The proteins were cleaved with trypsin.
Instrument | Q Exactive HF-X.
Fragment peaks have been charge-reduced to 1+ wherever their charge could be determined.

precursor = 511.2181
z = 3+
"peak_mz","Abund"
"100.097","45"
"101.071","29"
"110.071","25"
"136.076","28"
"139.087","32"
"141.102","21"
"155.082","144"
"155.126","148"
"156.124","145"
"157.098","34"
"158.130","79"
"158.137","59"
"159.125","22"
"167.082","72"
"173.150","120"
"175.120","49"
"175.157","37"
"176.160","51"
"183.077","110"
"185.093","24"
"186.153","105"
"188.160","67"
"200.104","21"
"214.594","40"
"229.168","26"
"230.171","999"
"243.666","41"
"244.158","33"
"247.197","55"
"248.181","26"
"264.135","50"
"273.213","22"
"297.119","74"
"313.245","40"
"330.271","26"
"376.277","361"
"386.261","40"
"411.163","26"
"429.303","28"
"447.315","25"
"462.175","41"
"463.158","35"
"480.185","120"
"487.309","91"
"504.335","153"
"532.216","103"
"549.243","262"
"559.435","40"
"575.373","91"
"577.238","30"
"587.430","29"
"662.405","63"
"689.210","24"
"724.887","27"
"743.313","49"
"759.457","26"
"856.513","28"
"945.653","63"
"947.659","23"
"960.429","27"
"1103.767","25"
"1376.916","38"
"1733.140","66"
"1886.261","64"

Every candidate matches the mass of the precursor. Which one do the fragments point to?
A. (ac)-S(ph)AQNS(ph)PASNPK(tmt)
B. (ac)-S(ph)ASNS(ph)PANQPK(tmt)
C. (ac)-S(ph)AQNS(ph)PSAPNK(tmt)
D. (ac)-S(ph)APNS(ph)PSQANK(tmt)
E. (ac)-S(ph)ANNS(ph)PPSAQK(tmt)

E - (ac)-S(ph)ANNS(ph)PPSAQK(tmt). Looking at matched b and y ions, we get 1 for A, 1 for B, 1 for C, 1 for D and 6 for E.

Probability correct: 0.99
Ions assigned:
230.171 tag ion
376.277 y(1)
504.335 y(2)
183.077 b(2)-H3PO4
575.373 y(3)
487.309 y(2)-NH3
297.119 b(3)-H3PO4
662.405 y(4)
244.158 y(2)-NH3++
101.071 imm. Q
856.513 y(6)
759.457 y(5)
411.163 b(4)-H3PO4